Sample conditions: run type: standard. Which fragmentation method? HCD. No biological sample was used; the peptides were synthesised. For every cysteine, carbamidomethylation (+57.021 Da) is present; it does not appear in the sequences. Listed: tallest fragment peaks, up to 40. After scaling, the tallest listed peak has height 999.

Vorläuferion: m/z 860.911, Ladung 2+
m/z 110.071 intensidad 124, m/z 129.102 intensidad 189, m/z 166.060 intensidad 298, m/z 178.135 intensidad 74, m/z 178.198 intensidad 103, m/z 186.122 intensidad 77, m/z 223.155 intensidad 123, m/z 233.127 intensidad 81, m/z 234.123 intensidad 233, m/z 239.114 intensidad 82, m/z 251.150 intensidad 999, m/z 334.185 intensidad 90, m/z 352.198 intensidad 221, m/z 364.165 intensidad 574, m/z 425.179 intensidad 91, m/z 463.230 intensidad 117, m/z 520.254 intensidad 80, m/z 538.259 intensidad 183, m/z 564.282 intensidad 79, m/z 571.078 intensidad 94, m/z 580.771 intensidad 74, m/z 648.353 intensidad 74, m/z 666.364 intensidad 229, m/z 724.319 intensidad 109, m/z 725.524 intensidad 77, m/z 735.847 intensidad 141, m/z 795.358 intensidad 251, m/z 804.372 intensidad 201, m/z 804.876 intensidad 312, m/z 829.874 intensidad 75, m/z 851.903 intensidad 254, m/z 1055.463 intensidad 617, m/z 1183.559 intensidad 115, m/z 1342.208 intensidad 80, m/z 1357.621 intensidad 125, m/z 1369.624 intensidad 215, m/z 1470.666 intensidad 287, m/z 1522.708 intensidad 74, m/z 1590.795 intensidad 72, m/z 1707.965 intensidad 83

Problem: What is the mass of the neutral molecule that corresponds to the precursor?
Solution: It is 1719.807 Da, since (m/z − 1.00728) × 2 gives that value.

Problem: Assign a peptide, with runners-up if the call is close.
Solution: IHTGEKPYACTVCGK - almost certain, 99%

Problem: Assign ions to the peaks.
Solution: [(110.071, "imm H"), (129.102, "y1-H2O+"), (186.122, "y2-H2O+"), (223.155, "a2+"), (239.114, "int(HT)"), (251.150, "b2+"), (334.185, "b3-H2O+"), (352.198, "b3+"), (364.165, "y3+"), (425.179, "int(HTGE)"), (463.230, "y4+"), (520.254, "b5-H2O+"), (538.259, "b5+"), (564.282, "y5+"), (648.353, "b6-H2O+"), (666.364, "b6+"), (724.319, "y6+"), (735.847, "y13++"), (795.358, "y7+"), (804.372, "y14++"), (804.876, "y14++ isotope"), (851.903, "precursor-H2O++"), (1055.463, "y9+"), (1183.559, "y10+"), (1369.624, "y12+"), (1470.666, "y13+")]

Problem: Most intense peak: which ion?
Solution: The identity of the m/z 251.150 peak is b2+: the first 2 residues (IH), charge 1+.

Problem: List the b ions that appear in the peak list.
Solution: b2, b3, b5 and b6.